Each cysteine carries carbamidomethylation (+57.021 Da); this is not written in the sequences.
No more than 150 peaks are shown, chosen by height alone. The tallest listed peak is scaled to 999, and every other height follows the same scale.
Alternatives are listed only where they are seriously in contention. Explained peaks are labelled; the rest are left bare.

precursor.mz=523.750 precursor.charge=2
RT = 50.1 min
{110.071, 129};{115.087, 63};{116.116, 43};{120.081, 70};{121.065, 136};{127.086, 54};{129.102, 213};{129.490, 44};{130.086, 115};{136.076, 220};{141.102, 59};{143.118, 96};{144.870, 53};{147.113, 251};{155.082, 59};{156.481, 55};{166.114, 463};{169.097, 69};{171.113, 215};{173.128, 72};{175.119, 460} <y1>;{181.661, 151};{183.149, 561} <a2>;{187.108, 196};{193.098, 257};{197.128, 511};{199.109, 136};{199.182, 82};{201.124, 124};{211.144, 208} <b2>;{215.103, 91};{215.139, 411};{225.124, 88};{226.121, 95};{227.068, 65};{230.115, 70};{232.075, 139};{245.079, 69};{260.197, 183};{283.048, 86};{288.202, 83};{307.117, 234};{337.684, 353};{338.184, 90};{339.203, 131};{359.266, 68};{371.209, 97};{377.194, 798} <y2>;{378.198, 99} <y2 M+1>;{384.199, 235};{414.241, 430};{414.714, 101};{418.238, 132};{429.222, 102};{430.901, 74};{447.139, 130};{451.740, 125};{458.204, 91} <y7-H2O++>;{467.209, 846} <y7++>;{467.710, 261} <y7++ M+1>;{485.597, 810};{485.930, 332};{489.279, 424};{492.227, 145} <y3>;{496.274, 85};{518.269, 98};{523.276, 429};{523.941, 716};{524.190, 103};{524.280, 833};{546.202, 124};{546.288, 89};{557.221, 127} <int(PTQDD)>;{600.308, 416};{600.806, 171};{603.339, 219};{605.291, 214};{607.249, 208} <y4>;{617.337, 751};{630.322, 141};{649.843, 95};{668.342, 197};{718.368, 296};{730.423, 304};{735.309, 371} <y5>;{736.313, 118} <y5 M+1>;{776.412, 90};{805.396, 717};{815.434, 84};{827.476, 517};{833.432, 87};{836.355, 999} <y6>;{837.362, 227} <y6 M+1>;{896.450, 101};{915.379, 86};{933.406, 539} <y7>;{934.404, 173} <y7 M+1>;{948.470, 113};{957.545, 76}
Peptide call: IPTQDDW(ox)R (probable)
Theoretical neutral mass: 1045.4829 Da
Bond coverage: 7 of 7
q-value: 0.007
Protein: Ribonucleoside-diphosphate reductase subunit alpha (nrdE, P9WH75)
Protein positions: 571-578
Species: Mycobacterium tuberculosis
Measured neutral mass: 1045.485 Da
Order not fixed by the main ion series: none

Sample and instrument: Sample species: Mycobacterium tuberculosis H37Rv. Proteins were subjected to digestion with trypsin. Instrument: Orbitrap Eclipse.